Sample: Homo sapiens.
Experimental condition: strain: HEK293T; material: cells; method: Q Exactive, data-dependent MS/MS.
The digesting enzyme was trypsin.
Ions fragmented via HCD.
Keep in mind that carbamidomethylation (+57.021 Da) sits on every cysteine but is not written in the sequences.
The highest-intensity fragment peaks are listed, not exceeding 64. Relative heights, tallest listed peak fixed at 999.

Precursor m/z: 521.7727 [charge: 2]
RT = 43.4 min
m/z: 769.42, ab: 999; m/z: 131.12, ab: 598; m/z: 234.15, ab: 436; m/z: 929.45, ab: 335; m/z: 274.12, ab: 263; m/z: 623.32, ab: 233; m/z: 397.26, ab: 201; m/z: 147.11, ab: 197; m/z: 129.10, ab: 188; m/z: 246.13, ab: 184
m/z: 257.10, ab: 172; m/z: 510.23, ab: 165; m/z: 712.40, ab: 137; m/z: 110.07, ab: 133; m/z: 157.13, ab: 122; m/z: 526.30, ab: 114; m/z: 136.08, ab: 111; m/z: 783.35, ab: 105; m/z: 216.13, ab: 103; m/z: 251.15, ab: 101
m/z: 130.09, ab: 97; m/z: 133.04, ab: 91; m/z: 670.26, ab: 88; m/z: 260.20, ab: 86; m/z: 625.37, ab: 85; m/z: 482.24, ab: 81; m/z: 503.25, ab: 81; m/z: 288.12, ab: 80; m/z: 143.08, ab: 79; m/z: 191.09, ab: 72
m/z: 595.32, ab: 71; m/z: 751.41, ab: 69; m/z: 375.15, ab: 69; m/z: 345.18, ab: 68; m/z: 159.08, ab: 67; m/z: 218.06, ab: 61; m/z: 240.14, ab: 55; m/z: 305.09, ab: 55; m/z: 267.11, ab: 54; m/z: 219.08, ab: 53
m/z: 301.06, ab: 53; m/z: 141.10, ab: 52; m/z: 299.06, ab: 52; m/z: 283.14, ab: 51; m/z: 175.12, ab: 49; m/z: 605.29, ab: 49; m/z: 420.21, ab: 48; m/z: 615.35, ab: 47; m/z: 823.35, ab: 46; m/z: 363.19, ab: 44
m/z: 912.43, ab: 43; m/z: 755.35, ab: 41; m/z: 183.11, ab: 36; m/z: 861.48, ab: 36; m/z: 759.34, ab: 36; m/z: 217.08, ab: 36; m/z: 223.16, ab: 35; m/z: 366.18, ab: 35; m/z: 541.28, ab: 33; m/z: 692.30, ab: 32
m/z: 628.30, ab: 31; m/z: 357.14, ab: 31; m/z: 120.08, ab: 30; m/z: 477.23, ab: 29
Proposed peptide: LCGSVEHLK (confidence 0.99)
Elemental formula: C44H75N13O14S
Protein match: Zinc finger CCHC domain-containing protein 9 (ZCCHC9, Q8N567)
Residues: 215-223
Species: Homo sapiens
Measured neutral mass: 1041.531 Da
Order not shown by the fragments: none
Marked peaks: 110.07 = immonium H, 129.10 = y1-H2O, 130.09 = y1-NH3, 133.04 = immonium C(cam), 147.11 = y1, 218.06 = internal CG, 223.16 = internal HL-CO, 246.13 = a2, 251.15 = internal HL, 260.20 = y2, 267.11 = internal EH, 274.12 = b2, 305.09 = internal CGS, 366.18 = internal VEH, 397.26 = y3, 526.30 = y4, 625.37 = y5, 712.40 = y6, 751.41 = y7-H2O, 755.35 = a7, 769.42 = y7, 783.35 = b7, 912.43 = y8-NH3, 929.45 = y8